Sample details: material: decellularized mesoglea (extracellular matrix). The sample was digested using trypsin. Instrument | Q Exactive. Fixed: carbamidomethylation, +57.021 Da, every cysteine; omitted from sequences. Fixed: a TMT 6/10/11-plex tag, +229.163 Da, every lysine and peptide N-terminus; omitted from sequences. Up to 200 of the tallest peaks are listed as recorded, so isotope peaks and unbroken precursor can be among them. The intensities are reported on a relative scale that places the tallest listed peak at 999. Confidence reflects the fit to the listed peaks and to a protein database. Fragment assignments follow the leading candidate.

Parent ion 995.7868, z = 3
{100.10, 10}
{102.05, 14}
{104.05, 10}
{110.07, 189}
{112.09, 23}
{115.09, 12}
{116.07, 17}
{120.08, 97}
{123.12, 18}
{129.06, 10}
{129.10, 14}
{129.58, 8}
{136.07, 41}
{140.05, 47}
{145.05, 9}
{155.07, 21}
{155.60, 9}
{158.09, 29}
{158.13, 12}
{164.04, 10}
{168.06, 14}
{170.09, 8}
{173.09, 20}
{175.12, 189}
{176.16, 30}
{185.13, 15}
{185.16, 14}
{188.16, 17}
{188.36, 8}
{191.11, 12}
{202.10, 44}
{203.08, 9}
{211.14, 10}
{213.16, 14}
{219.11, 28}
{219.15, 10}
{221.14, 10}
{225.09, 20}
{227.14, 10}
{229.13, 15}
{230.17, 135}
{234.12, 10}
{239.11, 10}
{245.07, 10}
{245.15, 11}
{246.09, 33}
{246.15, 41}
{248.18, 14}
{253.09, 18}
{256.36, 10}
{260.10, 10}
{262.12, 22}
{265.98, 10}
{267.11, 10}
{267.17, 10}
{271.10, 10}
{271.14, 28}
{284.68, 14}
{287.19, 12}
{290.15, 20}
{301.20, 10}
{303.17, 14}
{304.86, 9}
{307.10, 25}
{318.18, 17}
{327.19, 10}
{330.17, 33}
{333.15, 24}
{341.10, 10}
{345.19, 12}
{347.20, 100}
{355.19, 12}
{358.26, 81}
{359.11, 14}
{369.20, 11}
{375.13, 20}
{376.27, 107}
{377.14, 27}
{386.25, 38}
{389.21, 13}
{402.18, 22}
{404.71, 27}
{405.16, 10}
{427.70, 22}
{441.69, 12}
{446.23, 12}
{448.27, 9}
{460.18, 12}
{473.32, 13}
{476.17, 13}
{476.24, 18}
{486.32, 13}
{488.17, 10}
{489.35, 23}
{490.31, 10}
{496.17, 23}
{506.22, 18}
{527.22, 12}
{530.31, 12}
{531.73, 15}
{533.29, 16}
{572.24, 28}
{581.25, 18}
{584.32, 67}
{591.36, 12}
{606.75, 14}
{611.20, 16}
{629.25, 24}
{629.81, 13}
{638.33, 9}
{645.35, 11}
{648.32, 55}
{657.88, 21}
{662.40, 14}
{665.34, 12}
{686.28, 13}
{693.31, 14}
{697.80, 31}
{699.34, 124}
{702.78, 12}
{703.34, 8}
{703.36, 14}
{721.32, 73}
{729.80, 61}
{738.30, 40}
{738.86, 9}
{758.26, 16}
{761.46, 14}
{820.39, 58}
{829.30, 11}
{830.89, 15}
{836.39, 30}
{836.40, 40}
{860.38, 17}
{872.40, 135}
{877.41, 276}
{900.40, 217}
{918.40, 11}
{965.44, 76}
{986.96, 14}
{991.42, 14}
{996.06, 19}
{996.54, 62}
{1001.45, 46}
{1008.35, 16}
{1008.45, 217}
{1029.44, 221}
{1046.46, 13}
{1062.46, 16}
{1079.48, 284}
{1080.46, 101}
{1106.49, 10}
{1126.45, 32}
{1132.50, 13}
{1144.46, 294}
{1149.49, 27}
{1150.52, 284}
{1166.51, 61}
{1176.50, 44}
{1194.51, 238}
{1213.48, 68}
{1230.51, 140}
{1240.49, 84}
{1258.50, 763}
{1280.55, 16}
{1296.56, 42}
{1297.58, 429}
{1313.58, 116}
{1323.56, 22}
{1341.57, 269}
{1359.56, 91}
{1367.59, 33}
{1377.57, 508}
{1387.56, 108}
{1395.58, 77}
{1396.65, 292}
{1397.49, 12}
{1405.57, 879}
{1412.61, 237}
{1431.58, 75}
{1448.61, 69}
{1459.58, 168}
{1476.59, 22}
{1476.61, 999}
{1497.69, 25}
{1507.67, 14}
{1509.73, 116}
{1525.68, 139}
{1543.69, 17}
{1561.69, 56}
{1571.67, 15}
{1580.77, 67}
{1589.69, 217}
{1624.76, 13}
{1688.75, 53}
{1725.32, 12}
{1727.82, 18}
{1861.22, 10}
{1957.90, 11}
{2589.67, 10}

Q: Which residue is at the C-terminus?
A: That is arginine (R).

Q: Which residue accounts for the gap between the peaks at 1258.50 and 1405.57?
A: Between the peaks lies a gap of 147.07, matching phenylalanine (F), for which the residue mass is 147.07.

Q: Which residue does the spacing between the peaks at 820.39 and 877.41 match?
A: The gap amounts to 57.02; the matching residue is glycine (G) at residue mass 57.02.

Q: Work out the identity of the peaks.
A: 175.12 is y1 +R, 246.15 is y2 +A, 347.20 is y3 +T, 476.24 is y4 +E, 721.32 is y6 +NM, 820.39 is y7 +V, 877.41 is y8 +G, 1008.45 is y9 +M, 1079.48 is y10 +A, 1150.52 is y11 +A, 1297.58 is y12 +F, 1396.65 is y13 +V, 1509.73 is y14 +I, 1580.77 is y15 +A, 287.19 is b1 +G, 386.25 is b2 +V, 533.29 is b3 +M[Oxidation], 648.32 is b4 +D, 900.40 is b6 +DH, 1029.44 is b7 +E, 1144.46 is b8 +D, 1258.50 is b9 +N, 1405.57 is b10 +F, 1476.61 is b11 +A, 1589.69 is b12 +I, 1688.75 is b13 +V, 158.09 is y1-17, 229.13 is y2-17, 330.17 is y3-17, 860.38 is y8-17, 991.42 is y9-17, 1062.46 is y10-17, 531.73 is y10-17^2, 1280.55 is y12-17, 1341.57 is y24-17^2, 584.32 is b4-64, 699.34 is b5-64, 836.40 is b6-64, 441.69 is b6-18^2, 965.44 is b7-64, 506.22 is b7-18^2, 1080.46 is b8-64, 1126.45 is b8-18, 1194.51 is b9-64, 1240.49 is b9-18, 1387.56 is b10-18, 1412.61 is b11-64, 1459.58 is b11-17, 729.80 is b11-18^2, 1571.67 is b12-18, 1624.76 is b13-64, 1046.46 is b17-17^2, 358.26 is a2, 872.40 is a6, 1001.45 is a7, 1230.51 is a9, 1377.57 is a10, 1448.61 is a11, 1561.69 is a12, 173.09 is internal-TA, 185.13 is internal-AI, 185.16 is internal-IV-28, 191.11 is internal-FA-28, 203.08 is internal-AM, 213.16 is internal-IV, 219.11 is internal-FA, 225.09 is internal-DH-28, 234.12 is internal-NF-28, 239.11 is internal-HE-28, 245.07 is internal-ED, 246.09 is internal-NM, 253.09 is internal-DH, 260.10 is internal-AMG, 262.12 is internal-NF, 267.11 is internal-HE, 271.14 is internal-GVN, 290.15 is internal-FAA, 318.18 is internal-VFA, 333.15 is internal-NFA, 341.10 is internal-EDN-18, 359.11 is internal-EDN, 375.13 is internal-NME, 377.14 is internal-DNF, 389.21 is internal-VFAA, 402.18 is internal-MGVN, 446.23 is internal-NFAI, 476.17 is internal-NMET, 496.17 is internal-HEDN, 102.05 is immonium E, 104.05 is immonium M, 110.07 is immonium H, 112.09 is immonium R-17, 120.08 is immonium F, 230.17 is cleaved tag

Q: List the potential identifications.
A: GVM[Oxidation]DDHEDNFAIVFAAMGVNMETAR
Estimated probability: 90%

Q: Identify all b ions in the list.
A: b1, b2, b3, b4, b6, b7, b8, b9, b10, b11, b12 and b13.

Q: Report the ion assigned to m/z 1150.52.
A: Assignment for m/z 1150.52: y11, i.e. the last 11 residues (AAMGVNMETAR), charge 1+.

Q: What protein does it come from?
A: Vacuolar proton pump subunit B (NEMVEDRAFT_v1g99968, A7S0L1), residues 199 to 223.